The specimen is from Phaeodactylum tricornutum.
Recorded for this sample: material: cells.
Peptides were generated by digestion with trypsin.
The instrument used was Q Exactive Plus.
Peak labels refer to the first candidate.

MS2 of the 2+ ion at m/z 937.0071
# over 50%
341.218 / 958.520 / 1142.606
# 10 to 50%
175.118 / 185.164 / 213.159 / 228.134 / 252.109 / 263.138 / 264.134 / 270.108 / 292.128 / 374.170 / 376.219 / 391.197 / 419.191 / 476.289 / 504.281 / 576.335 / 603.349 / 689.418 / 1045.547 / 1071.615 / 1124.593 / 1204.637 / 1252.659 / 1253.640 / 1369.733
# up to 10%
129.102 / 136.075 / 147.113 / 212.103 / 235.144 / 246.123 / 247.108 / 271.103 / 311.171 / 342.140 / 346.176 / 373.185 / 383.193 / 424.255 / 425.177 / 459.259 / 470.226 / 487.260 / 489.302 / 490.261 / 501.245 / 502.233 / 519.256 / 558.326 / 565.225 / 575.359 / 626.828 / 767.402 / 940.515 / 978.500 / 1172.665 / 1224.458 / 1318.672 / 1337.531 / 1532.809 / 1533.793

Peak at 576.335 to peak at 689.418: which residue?
Spacing 113.083 -> leucine or isoleucine (L/I), residue mass 113.084.

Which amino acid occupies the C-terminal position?
Residue: lysine (K).

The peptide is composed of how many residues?
Peptide length = 17 residues.

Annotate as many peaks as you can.
147.113: y1 +K, 376.219: y3 +TQ, 489.302: y4 +L, 576.335: y5 +S, 689.418: y6 +L, 958.520: y9 +PGD, 1045.547: y10 +S, 1142.606: y11 +P, 1369.733: y13 +VQ, 213.159: b2 +LV, 341.218: b3 +Q, 504.281: b4 +Y, 603.349: b5 +V, 129.102: y1-H2O, 558.326: y5-H2O, 940.515: y9-H2O, 1124.593: y11-H2O, 1252.659: y12-H2O, 1253.640: y12-NH3, 626.828: y12-H2O++, 185.164: a2, 476.289: a4, 228.134: internal VQ, 235.144: internal YV-CO, 263.138: internal YV, 264.134: internal QY-CO, 270.108: internal PGD, 292.128: internal QY, 383.193: internal PGDL, 391.197: internal VQY, 470.226: internal PGDLS, 519.256: internal QYVQ, 136.075: imm Y

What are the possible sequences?
LVQYVQPSPGDLSLTQK
Est. probability: 0.99

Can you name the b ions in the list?
b2, b3, b4 and b5.

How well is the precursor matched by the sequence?
That is an error of +0.2 ppm, since the calculated m/z is 937.0069.